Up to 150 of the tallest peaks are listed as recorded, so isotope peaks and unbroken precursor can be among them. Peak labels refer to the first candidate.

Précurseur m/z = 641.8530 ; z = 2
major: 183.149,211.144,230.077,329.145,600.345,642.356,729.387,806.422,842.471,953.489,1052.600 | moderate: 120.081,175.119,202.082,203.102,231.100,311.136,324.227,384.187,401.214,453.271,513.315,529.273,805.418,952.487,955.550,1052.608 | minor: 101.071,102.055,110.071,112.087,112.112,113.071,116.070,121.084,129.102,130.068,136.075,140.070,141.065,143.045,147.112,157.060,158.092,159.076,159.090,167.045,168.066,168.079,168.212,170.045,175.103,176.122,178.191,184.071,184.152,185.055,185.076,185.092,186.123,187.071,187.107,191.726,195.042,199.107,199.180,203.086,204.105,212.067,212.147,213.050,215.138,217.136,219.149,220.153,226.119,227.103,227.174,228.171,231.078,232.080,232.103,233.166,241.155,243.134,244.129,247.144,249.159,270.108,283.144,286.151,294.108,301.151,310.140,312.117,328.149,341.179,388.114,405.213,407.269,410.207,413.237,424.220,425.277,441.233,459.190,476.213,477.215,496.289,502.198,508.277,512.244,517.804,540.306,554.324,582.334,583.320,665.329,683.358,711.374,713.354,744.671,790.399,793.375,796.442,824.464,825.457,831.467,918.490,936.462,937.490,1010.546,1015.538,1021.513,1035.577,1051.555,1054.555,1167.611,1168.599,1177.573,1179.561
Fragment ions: 175.119 [y1], 513.315 [y4], 600.345 [y5], 729.387 [y6], 842.471 [y7], 955.550 [y8], 1052.608 [y9], 231.100 [b2], 328.149 [b3], 441.233 [b4], 554.324 [b5], 683.358 [b6], 158.092 [y1-NH3], 286.151 [y2-NH3], 496.289 [y4-NH3], 582.334 [y5-H2O], 583.320 [y5-NH3], 711.374 [y6-H2O], 824.464 [y7-H2O], 1035.577 [y9-NH3], 517.804 [y9-H2O++], 310.140 [b3-H2O], 203.102 [a2], 413.237 [a4], 324.227 [int(PIL)], 453.271 [int(EPIL)], 540.306 [int(PILES)], 101.071 [immonium Q], 102.055 [immonium E], 112.087 [immonium R-NH3], 176.122 [y1 13C], 204.105 [a2 13C], 232.103 [b2 13C]
ID: TEPILESPLQR (almost certain)
Formula: C56H95N15O19
Calculated monoisotopic mass: 1281.6929 Da
Mass error: -1.1 ppm
Cleavages seen: 7 of 10
Measured neutral mass: 1281.691 Da
Residues the ladder does not order: T1-E2, P8-Q10
Likely co-fragmented peptide: NDVFYLQPER/2 at m/z 640.82, with 230.077 [b2], 329.145 [b3], 401.214 [y3], 476.213 [b4], 529.273 [y4], 642.356 [y5], 805.418 [y6], 952.487 [y7], 1051.555 [y8]

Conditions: Cell line proteomes, likely fractionated for deep coverage and in part stable isotope labelled; LC-MS/MS on Orbitrap Fusion Lumos; reprocessed with MaxQuant. enzyme=trypsin. The experiment used Orbitrap Fusion Lumos as its mass spectrometer.